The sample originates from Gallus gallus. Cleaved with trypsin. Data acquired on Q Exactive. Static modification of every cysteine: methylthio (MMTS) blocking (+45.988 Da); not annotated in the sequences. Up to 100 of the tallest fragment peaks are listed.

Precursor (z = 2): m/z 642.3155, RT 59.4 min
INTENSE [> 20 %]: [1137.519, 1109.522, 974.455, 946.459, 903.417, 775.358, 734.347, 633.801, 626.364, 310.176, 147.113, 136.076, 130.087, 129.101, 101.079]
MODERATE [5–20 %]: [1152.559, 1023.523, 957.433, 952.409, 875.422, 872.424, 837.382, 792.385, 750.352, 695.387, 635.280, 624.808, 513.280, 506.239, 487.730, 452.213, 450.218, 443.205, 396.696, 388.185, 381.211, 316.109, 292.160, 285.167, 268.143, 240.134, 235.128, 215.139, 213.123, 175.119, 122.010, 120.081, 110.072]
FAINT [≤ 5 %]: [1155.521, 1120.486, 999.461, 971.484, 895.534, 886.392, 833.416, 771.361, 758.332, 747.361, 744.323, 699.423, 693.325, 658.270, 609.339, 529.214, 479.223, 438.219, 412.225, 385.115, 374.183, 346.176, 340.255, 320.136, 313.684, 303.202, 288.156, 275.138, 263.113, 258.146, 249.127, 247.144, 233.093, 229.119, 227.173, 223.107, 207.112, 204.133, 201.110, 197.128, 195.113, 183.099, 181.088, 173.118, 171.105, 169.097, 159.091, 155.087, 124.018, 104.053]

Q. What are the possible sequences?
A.
#1 QRVEICQAYK 99%

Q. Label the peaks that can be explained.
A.
  136.08 imm. Y
  129.10 y1-H2O
  147.11 y1
  310.18 y2
  974.46 b8
  946.46 a8
  130.09 y1-NH3
  903.42 b7
  626.36 b5
  1109.52 a9
  633.80 precursor-NH3^2
  775.36 b6
  1137.52 b9
  513.28 b4
  381.21 y3
  452.21 b7^2
  875.42 a7
  268.14 b2-NH3
  957.43 b8-NH3
  487.73 b8^2
  388.19 b6^2
  285.17 b2
  443.21 b7-H2O^2
  747.36 a6
  658.27 y5
  999.46 y8
  229.12 VE internal
  771.36 y6
  886.39 b7-NH3
  609.34 b5-NH3
  479.22 b8-NH3^2
  313.68 b5^2
  1120.49 b9-NH3
  758.33 b6-NH3